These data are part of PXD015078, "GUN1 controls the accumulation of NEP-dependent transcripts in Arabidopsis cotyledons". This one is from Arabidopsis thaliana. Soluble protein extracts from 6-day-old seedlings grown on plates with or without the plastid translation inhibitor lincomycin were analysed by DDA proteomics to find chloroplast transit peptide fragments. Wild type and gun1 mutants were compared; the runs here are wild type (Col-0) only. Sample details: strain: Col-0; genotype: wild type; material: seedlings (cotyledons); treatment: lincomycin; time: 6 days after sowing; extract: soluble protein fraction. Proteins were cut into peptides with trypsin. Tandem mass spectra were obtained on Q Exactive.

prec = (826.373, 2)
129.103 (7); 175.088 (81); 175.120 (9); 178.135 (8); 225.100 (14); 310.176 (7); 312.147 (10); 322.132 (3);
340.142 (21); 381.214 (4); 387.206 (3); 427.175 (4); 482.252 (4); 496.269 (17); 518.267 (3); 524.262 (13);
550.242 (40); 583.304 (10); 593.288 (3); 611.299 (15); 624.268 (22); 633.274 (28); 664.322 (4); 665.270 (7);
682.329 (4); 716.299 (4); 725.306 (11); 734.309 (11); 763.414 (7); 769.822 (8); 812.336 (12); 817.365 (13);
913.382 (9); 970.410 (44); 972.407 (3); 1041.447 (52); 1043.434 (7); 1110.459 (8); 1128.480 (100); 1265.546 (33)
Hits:
1) LAW[Oxidation]HSAGTFDC[Carbamidomethyl]QSR (90%)
Modified residues: oxidation on W3 and carbamidomethylation on C11
Chemical formula: C70H102N22O23S
Intensity explained: 79%
Backbone bonds with an ion: 11 of 13
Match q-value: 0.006
Protein's organism: Arabidopsis thaliana
Order not fixed by the main ion series: C11-S13
Ions assigned: 175.120 y1, 550.242 y4, 665.270 y5, 812.336 y6, 913.382 y7, 970.410 y8, 1041.447 y9, 1128.480 y10, 1265.546 y11, 633.274 y11(2+), 734.309 y12(2+), 769.822 y13(2+), 387.206 b3, 524.262 b4, 611.299 b5, 682.329 b6, 1110.459 y10-H2O, 624.268 y11-H2O(2+), 725.306 y12-H2O(2+), 593.288 b5-H2O, 664.322 b6-H2O, 496.269 a4, 583.304 a5, 817.365 precursor-H2O(2+), 225.100 HS internal, 312.147 W[Oxidation]H-CO internal, 340.142 W[Oxidation]H internal, 427.175 W[Oxidation]HS internal